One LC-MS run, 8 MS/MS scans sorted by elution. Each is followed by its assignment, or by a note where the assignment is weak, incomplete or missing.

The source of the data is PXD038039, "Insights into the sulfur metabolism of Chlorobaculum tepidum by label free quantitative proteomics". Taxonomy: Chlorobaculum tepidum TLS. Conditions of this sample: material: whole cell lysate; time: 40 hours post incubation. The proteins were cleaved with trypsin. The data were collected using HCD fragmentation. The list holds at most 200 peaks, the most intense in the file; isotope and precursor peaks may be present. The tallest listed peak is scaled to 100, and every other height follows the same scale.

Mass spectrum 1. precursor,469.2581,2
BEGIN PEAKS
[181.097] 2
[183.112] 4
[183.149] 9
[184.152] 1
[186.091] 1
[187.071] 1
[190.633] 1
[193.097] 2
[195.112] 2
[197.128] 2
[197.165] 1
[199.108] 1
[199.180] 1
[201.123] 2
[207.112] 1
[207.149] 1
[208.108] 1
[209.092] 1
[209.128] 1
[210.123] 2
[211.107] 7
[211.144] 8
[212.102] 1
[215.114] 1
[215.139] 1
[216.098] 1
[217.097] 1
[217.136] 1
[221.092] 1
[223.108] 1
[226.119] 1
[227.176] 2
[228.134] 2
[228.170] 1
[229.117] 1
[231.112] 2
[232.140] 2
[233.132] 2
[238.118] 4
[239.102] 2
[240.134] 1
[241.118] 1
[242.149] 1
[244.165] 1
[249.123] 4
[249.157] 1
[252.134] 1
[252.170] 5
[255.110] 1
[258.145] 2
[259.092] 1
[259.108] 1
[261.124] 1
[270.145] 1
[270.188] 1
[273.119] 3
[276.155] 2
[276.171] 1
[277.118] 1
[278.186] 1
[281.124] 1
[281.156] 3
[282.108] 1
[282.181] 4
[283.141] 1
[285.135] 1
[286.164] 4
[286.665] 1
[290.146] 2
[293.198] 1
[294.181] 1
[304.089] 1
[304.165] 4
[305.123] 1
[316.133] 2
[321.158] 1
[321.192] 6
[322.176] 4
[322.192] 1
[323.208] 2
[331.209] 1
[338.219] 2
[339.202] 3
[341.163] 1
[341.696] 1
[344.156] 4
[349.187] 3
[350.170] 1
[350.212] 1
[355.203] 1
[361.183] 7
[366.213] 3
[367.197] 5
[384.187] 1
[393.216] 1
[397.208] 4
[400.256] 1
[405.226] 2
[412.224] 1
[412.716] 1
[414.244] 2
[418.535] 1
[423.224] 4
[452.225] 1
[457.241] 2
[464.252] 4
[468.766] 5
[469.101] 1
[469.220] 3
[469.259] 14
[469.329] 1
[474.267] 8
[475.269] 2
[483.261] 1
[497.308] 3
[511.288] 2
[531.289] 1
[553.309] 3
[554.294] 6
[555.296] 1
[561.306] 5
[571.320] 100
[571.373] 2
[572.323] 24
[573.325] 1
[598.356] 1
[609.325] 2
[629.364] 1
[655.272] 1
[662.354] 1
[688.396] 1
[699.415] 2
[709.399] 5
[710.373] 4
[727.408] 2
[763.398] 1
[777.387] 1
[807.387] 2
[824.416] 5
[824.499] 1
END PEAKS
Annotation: y_2 +EK at 276.16, b_2 +KF at 276.17, b_4 +RE at 561.31, b_4(2+) at 281.16, b_5 +T at 662.35, y_2-H2O at 258.15
Proposed peptides:
1. KFRETEK (0.70)

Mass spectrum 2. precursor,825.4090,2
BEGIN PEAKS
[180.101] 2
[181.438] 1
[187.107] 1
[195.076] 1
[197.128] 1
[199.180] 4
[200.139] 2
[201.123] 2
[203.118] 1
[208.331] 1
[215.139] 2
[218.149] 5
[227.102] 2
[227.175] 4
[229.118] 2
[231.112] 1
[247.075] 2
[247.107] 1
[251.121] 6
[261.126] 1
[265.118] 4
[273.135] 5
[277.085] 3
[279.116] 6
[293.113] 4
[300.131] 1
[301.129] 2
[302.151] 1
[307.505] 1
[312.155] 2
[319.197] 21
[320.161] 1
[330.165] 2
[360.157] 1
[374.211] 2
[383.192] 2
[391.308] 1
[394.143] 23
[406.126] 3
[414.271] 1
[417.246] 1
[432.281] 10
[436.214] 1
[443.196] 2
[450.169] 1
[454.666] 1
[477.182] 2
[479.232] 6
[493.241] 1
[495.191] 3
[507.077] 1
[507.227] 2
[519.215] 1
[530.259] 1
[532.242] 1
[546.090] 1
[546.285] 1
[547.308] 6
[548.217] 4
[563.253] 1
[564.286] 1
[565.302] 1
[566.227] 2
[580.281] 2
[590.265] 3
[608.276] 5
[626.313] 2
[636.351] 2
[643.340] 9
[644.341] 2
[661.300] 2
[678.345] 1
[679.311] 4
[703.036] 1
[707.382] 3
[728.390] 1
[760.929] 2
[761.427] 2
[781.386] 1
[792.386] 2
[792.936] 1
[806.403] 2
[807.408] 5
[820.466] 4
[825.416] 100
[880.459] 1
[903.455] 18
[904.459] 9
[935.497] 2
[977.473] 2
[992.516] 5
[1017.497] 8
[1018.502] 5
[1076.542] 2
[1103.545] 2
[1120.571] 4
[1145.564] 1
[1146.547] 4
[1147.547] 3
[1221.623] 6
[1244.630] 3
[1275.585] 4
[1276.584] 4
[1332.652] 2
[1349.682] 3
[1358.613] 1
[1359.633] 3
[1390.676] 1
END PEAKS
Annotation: y_4 at 565.30, y_5 +A at 636.35, y_6 +A at 707.38, y_7 +L at 820.47, y_8 +D at 935.50, y_9 +G at 992.52, y_10 +Q at 1120.57, y_11 +T at 1221.62, y_12 +Q at 1349.68, b_2 +NW at 301.13, y_10-NH3 at 1103.55, y_12-NH3 at 1332.65, a_2 at 273.14
Proposed peptides:
1. NWQTQGDLAANYIR (0.90)
Mods: none
Precursor mass error: +4.7 ppm
Matched intensity: 9%
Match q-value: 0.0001
Order taken from the database: N1-W2, N11-R14
Further peaks fit a co-eluting peptide: ILM(ox)EENPYPELER [z=2] - b_2 at 227.18, b_3 at 374.21, y_3 at 417.25, y_4 at 546.29, y_5 at 643.34, y_6 at 806.40, y_7 at 903.46, y_8 at 1017.50, y_9 at 1146.55, y_10 at 1275.59

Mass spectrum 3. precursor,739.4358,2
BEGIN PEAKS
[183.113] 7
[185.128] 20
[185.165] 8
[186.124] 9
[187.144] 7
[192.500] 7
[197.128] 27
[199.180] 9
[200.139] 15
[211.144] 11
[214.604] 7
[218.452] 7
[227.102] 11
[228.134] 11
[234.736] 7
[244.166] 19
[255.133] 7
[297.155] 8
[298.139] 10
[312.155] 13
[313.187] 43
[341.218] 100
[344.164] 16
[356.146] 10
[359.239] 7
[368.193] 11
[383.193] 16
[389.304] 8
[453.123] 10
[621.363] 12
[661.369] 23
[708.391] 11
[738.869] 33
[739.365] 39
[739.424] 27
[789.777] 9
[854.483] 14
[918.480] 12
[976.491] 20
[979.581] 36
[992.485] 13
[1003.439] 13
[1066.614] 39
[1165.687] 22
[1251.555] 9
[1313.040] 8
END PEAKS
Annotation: y_2 +PK at 244.17, y_3 +P at 341.22, y_9 at 979.58, y_10 +S at 1066.61, y_11 +V at 1165.69, b_2 +IA at 185.13, b_3 +Q at 313.19, internal-VP at 197.13, internal-QV-CO at 200.14, internal-PL at 211.14, internal-QV at 228.13
Proposed peptides:
1. IAQVSPLIESVPPK (0.90)
Mods: none
Precursor mass error: +1.3 ppm
Matched intensity: 44%
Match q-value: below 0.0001
Order taken from the database: I1-A2, P6-V11, P13-K14

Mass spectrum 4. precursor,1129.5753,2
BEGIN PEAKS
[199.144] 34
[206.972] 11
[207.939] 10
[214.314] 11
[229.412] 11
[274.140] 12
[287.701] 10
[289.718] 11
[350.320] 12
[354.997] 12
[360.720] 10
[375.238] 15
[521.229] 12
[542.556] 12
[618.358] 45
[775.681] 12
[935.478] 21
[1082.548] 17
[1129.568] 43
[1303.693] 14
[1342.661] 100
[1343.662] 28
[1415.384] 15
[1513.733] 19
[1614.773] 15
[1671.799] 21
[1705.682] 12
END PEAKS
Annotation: y_3 +SLR at 375.24, y_6 +TAA at 618.36, y_9 +TTD at 935.48, y_10 +F at 1082.55, y_12 +PY at 1342.66, y_14 +GN at 1513.73, y_15 +T at 1614.77, y_16 +G at 1671.80, b_2 +VV at 199.14, y_12 iso1 at 1343.66
Proposed peptides:
1. VVIFGAGTGNPYFTTDTAASLR (0.90)
Mods: none
Precursor mass error: -0.8 ppm
Matched intensity: 58%
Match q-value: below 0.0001
Order taken from the database: I3-A6, G9-N10, P11-Y12, T14-D16, T17-A19, S20-R22

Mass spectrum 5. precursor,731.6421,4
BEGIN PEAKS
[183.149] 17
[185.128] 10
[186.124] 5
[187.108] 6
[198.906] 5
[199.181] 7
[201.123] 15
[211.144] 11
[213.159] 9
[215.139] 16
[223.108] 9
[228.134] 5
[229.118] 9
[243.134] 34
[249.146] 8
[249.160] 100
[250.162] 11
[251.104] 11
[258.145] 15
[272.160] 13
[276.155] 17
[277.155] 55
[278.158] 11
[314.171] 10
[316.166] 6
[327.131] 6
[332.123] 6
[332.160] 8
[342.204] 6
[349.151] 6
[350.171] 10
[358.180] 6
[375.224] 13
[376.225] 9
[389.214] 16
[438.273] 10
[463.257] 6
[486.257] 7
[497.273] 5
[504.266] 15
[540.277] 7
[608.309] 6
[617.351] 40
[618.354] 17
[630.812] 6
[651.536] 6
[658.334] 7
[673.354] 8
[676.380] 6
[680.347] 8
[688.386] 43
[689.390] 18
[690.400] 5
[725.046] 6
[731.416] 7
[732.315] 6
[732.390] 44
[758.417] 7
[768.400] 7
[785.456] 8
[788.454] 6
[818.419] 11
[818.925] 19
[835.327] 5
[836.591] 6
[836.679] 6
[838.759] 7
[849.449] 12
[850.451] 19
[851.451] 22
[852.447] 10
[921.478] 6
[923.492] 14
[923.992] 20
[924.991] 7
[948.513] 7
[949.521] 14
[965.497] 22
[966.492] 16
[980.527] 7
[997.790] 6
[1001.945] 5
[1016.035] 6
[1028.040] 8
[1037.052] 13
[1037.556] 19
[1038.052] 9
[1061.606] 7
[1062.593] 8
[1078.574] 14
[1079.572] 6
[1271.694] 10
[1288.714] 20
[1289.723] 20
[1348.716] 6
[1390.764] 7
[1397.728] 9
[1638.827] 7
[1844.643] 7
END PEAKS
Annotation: y_2 +EK at 276.16, y_3 +V at 375.22, y_4 +E at 504.27, y_5 +L at 617.35, y_6 +A at 688.39, y_7 +Y at 851.45, y_8 +N at 965.50, y_9 +L at 1078.57, y_11 +PI at 1288.71, b_2 +YL at 277.16, b_4 +VS at 463.26, b_12 at 1397.73, b_14(2+) +HT at 818.42, b_16(2+) +PI at 923.49, b_18(2+) +LN at 1037.05, b_22(3+) at 850.45, y_2-H2O at 258.15, y_4-H2O at 486.26, y_11-NH3 at 1271.69, b_5-H2O at 608.31, b_8-H2O at 949.52, b_9-NH3(2+) at 540.28, b_18-H2O(2+) at 1028.04, a_2 at 249.16, internal-PI-CO at 183.15, internal-AL at 185.13, internal-VS at 187.11, internal-SL at 201.12, internal-PI at 211.14, internal-LV at 213.16, internal-LE-CO at 215.14, internal-SY-CO at 223.11, internal-LN at 228.13, internal-EV at 229.12, internal-LE at 243.13, internal-SY at 251.10, internal-ALE at 314.17, internal-VSY-H2O at 332.16, internal-LEV at 342.20, internal-NYA at 349.15, internal-VSY at 350.17, internal-PILN at 438.27, a_2 iso1 at 250.16, b_2 iso1 at 278.16, y_5 iso1 at 618.35, y_6 iso1 at 689.39, y_6 iso2 at 690.40, b_14(2+) iso1 at 818.93, y_7 iso1 at 852.45, b_16(2+) iso1 at 923.99, b_18(2+) iso1 at 1037.56, b_18(2+) iso2 at 1038.05, y_9 iso1 at 1079.57, y_11 iso1 at 1289.72
Proposed peptides:
1. YLVSYVKNETSLHTPILNYALEVEK (0.99)
Mods: none
Precursor mass error: +0.5 ppm
Matched intensity: 70%
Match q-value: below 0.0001
Order taken from the database: Y1-L2, V3-S4, Y5-L12, H13-T14, P15-I16, E24-K25

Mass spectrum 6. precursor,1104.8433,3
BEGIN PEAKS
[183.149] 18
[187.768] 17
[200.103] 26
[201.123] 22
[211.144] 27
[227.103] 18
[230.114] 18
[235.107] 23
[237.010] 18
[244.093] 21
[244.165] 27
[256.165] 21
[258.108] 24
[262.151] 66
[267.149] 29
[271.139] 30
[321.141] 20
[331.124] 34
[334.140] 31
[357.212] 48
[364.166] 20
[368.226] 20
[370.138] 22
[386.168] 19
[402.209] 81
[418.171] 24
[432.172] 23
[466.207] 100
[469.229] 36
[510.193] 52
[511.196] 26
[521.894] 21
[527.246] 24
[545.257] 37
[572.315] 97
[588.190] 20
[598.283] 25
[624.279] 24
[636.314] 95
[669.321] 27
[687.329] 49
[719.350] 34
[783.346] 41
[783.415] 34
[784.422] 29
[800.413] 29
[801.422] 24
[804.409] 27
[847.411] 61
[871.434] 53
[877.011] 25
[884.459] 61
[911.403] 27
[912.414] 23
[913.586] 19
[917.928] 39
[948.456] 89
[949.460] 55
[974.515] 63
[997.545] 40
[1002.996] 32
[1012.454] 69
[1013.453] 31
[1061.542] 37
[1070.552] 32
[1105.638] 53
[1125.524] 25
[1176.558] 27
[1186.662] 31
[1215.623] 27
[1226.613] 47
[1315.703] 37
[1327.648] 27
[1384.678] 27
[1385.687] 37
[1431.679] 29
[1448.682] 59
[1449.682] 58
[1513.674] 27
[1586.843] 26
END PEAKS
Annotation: y_2 +SR at 262.15, y_4 +GM(ox) at 466.21, y_6 +GL at 636.31, y_7 +M(ox) at 783.35, y_8 +Q at 911.40, y_9 +T at 1012.45, b_3 +AAI at 256.17, b_4 +T at 357.21, b_7 +SDQ at 687.33, b_8 +I at 800.41, b_11 +AQA at 1070.55, y_4-CH4SO at 402.21, y_6-CH4SO at 572.32, y_7-CH4SO at 719.35, y_8-CH4SO at 847.41, y_9-CH4SO at 948.46, y_10-CH4SO at 1061.54, y_11-CH4SO at 1176.56, y_14-CH4SO at 1448.68, b_7-H2O at 669.32, internal-AAD at 258.11, internal-AQA at 271.14, internal-SDQ at 331.12, internal-ADF at 334.14, internal-QAAD at 386.17, internal-TSDQ at 432.17, b_8 iso1 at 801.42, y_8 iso1 at 912.41, y_9-CH4SO iso1 at 949.46, y_9 iso1 at 1013.45, y_14-CH4SO iso1 at 1449.68
Proposed peptides:
1. AAITSDQIAQAADFFSYGTNDLTQM(ox)GLGM(ox)SR (0.90)
Mods: oxidation on M25 and oxidation on M29
Precursor mass error: +0.2 ppm
Matched intensity: 50%
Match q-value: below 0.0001
Order taken from the database: A1-I3, S5-Q7, A9-A11, A12-L22, G26-L27, G28-M29, S30-R31

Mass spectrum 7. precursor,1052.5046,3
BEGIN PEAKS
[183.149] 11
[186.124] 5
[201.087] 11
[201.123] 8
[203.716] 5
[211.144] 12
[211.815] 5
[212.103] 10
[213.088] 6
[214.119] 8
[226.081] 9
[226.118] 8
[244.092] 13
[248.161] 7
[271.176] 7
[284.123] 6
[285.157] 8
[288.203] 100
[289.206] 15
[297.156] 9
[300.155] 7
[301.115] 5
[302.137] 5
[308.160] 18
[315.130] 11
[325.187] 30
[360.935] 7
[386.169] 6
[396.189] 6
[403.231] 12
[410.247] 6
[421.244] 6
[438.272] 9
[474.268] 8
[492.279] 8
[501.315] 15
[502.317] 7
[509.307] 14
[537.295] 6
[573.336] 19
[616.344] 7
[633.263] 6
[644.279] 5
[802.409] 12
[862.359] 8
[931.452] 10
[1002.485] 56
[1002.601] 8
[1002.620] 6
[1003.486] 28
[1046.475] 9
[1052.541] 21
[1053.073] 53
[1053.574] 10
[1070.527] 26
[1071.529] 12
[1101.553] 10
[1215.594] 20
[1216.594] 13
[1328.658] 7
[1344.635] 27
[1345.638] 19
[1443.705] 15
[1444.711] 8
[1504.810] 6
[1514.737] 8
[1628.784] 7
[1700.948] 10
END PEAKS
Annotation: y_2 +IR at 288.20, y_3 +D at 403.23, y_4 +A at 474.27, y_5 +V at 573.34, y_7 +ND at 802.41, y_8 +E at 931.45, y_9 +A at 1002.49, y_10 +V at 1101.55, y_11 +N at 1215.59, y_12 +E at 1344.64, y_13 +V at 1443.71, y_14 +A at 1514.74, y_15 +N at 1628.78, b_2 +NP at 212.10, b_3 +I at 325.19, b_4 +L at 438.27, b_5 +A at 509.31, b_10 at 1070.53, y_2-NH3 at 271.18, b_3-NH3 at 308.16, b_4-NH3 at 421.24, b_5-NH3 at 492.28, internal-PI-CO at 183.15, internal-NV-CO at 186.12, internal-AE at 201.09, internal-PI at 211.14, internal-NV at 214.12, internal-EN-H2O at 226.08, internal-EN at 244.09, internal-NAV at 285.16, internal-AVE at 300.16, internal-AEN at 315.13, internal-AAEN at 386.17, y_2 iso1 at 289.21, y_9 iso1 at 1003.49, b_10 iso1 at 1071.53, y_11 iso1 at 1216.59, y_12 iso1 at 1345.64, y_13 iso1 at 1444.71
Proposed peptides:
1. NPILAFDNNAWAAENAVENVAENDVADIR (0.99)
Mods: none
Precursor mass error: -1.1 ppm
Matched intensity: 70%
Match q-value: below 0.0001
Order taken from the database: N1-P2, F6-A10, W11-E14, N23-D24, I28-R29

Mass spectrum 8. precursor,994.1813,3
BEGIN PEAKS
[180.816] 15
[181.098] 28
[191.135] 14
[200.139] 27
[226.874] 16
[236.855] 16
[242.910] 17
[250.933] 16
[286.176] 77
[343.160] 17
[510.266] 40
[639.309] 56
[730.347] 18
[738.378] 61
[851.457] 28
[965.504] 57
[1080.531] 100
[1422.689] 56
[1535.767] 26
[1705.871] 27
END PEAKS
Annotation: y_4 at 510.27, y_5 +E at 639.31, y_6 +V at 738.38, y_7 +L at 851.46, y_8 +N at 965.50, y_9 +D at 1080.53, y_12 +DNI at 1422.69, y_13 +L at 1535.77, y_15 +GL at 1705.87, b_3 +TAI at 286.18, internal-LDN at 343.16
Proposed peptides:
1. TAIYPTPTIGM(ox)IGLLDNIDNLVESTFR (0.90)
Mods: oxidation on M11
Precursor mass error: -1.4 ppm
Matched intensity: 77%
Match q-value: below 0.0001
Order taken from the database: T1-I3, Y4-I12, G13-L14, D16-I18, S24-R27